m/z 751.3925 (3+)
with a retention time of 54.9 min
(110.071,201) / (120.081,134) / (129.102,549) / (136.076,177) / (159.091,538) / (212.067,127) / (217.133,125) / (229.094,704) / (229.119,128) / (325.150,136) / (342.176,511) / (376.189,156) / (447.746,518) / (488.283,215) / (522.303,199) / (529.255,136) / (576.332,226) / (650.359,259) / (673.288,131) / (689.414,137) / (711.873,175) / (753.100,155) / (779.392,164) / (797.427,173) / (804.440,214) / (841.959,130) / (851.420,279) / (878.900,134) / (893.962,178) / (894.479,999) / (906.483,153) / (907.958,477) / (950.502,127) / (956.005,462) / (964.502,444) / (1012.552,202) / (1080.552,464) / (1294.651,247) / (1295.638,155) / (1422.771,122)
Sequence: NNIVEFLKDVGEPFQFLSR
Reliability: probable, 90%
Alternative assignments: none found
Modifications: none | Elemental formula: C104H158N26O30 | Calculated monoisotopic mass: 2251.1637 Da | Protein's organism: Cellulophaga lytica | Measured neutral mass: 2251.156 Da | Residues whose order the peaks leave open: F6-L7, D9-V10, G11-E12, F16-R19
Explained peaks:
- y4, 522.303
- y5, 650.359
- y6, 797.427
- y7, 894.479
- y7²⁺, 447.746
- y9, 1080.552
- y11, 1294.651
- y12²⁺, 711.873
- y14²⁺, 841.959
- y15²⁺, 906.483
- y16²⁺, 956.005
- y17²⁺, 1012.552
- b2, 229.094
- b3, 342.176
- b2-NH3, 212.067
- b3-NH3, 325.150
- internal VE, 229.119
- internal VEF, 376.189
- imm(F), 120.081

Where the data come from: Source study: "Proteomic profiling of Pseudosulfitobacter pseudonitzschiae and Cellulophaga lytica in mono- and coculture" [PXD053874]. Organisms in this study: Cellulophaga lytica and Pseudosulfitobacter pseudonitzschiae. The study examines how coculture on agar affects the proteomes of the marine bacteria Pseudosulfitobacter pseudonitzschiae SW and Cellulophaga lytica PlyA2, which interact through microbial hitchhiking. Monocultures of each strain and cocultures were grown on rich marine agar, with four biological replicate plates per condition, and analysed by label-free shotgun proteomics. Enzymatic digestion was performed using trypsin. For these measurements the instrument was Orbitrap Exploris 480 and fragmentation was done by HCD.